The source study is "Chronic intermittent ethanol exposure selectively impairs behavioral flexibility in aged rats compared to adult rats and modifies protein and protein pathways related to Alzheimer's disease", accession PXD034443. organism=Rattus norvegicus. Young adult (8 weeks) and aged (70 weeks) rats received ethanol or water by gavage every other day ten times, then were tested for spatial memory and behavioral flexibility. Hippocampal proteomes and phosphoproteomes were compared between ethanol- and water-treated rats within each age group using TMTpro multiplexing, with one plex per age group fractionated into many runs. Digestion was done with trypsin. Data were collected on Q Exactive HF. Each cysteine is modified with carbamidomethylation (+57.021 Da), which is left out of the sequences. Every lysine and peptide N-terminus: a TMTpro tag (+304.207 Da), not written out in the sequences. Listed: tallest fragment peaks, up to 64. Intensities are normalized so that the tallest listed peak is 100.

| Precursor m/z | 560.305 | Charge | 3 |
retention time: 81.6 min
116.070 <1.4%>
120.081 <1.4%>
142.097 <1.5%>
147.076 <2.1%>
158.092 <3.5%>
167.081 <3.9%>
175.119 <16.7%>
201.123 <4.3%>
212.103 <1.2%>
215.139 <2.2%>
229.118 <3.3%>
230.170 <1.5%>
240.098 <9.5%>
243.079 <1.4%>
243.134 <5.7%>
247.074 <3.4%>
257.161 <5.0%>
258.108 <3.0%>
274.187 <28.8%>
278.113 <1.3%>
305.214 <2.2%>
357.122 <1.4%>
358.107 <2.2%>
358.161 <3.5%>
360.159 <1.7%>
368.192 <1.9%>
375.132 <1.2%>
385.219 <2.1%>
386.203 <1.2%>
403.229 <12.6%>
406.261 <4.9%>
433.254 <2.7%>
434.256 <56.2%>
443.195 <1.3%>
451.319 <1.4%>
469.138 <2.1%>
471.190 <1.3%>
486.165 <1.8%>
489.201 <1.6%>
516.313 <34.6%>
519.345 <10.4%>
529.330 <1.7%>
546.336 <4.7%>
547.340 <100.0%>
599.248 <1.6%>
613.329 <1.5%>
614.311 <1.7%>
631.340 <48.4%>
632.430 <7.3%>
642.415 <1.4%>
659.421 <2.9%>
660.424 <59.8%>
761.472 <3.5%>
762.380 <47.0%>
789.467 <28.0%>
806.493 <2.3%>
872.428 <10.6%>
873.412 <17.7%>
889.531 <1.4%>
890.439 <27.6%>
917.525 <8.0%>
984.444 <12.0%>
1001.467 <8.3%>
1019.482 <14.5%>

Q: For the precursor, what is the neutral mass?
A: Subtract 1.00728 from the m/z and multiply the result by 3: 1677.893 Da.

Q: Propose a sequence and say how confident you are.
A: ELLEQMDLEVR (secure)

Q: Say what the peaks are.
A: 158.092 y1-NH3, 175.119 y1, 201.123 DL-CO internal, 215.139 LE-CO internal, 229.118 DL internal, 240.098 EQ-H2O internal, 243.134 LE internal, 247.074 MD internal, 257.161 y2-NH3, 258.108 EQ internal, 274.187 y2, 305.214 intact tag, 358.161 DLE internal, 360.159 MDL internal, 375.132 QMD internal, 385.219 y3-H2O, 386.203 y3-NH3, 403.229 y3, 406.261 a1, 434.256 b1, 489.201 MDLE internal, 516.313 y4, 519.345 a2, 529.330 b2-H2O, 547.340 b2, 613.329 y5-H2O, 614.311 y5-NH3, 631.340 y5, 632.430 a3, 642.415 b3-H2O, 660.424 b3, 761.472 a4, 762.380 y6, 789.467 b4, 872.428 y7-H2O, 873.412 y7-NH3, 889.531 a5, 890.439 y7, 917.525 b5, 1001.467 y8-H2O, 1019.482 y8